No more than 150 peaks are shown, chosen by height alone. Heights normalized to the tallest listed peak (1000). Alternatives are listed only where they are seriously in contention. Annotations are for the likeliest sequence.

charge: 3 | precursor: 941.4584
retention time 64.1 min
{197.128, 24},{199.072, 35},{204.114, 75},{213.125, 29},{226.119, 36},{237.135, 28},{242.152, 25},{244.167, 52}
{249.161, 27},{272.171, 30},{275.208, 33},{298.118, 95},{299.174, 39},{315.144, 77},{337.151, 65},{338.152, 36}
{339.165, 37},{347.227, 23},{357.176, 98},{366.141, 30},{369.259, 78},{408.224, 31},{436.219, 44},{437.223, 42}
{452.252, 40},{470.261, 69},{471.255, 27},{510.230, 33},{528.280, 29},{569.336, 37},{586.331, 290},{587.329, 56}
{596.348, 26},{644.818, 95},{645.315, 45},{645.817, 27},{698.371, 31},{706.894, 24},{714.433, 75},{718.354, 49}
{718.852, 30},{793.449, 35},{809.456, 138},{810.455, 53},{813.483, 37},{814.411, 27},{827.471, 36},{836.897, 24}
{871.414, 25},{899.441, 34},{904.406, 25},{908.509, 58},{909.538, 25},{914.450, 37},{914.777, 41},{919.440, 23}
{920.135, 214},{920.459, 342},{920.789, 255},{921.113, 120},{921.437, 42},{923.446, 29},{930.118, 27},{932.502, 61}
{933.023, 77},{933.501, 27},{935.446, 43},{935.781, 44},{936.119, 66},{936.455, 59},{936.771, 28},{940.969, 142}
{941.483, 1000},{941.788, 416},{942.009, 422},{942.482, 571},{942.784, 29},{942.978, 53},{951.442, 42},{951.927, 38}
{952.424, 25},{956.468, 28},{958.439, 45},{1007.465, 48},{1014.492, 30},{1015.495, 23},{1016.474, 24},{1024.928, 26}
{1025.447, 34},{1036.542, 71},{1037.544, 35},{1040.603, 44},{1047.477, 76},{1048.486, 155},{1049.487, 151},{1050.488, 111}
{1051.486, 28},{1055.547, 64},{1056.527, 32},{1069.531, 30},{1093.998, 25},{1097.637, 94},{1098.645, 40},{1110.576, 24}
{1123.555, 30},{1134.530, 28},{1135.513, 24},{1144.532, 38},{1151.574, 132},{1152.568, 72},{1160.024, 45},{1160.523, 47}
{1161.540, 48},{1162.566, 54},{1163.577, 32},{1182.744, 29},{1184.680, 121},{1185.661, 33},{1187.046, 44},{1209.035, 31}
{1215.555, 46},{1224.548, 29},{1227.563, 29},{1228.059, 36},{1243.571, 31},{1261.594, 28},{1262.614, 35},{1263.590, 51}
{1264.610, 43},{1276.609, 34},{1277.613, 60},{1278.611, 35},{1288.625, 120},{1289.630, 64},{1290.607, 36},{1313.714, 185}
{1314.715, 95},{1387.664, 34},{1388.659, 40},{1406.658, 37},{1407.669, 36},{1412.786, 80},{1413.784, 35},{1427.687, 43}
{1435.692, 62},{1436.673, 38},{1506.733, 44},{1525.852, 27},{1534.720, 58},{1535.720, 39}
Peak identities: 275.208 is y2 +KK, 793.449 is y6, 1036.542 is y8 +NE, 1151.574 is y9 +D, 1288.625 is y10 +H, 644.818 is y10++, 1435.692 is y11 +F, 718.354 is y11++, 1506.733 is y12 +A, 1007.465 is y16++, 1227.563 is y20++, 369.259 is b3 +LVR, 809.456 is b7, 908.509 is b8 +V, 1055.547 is b9 +M[Oxidation], 528.280 is b9++, 1387.664 is b12 +C[Carbamidomethyl]TA, 1534.720 is b13 +F, 1134.530 is y9-NH3, 1135.513 is b19-H2O++, 1209.035 is b20-H2O++, 935.446 is prec-H2O+++, 645.315 is y10++ M+1, 645.817 is y10++ M+2, 718.852 is y11++ M+1, 810.455 is b7 M+1, 935.781 is prec-H2O+++ M+1, 936.119 is prec-H2O+++ M+2, 936.455 is prec-H2O+++ M+3, 1037.544 is y8 M+1, 1152.568 is y9 M+1, 1228.059 is y20++ M+1, 1289.630 is y10 M+1, 1388.659 is b12 M+1, 1535.720 is b13 M+1
Ranking:
1. LVRPEVDVM[Oxidation]C[Carbamidomethyl]TAFHDNEET[Formyl]FLKK [80%]
2. another sequence or form [20%]
Measured neutral mass: 2821.353 Da

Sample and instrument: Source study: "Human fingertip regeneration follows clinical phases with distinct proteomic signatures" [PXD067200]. The sample was prepared from Homo sapiens. Recorded for this sample: material: wound fluid; clinical group: fingertip amputation wound; treatment: silicone finger cap. enzyme=trypsin. Acquired on Q Exactive HF.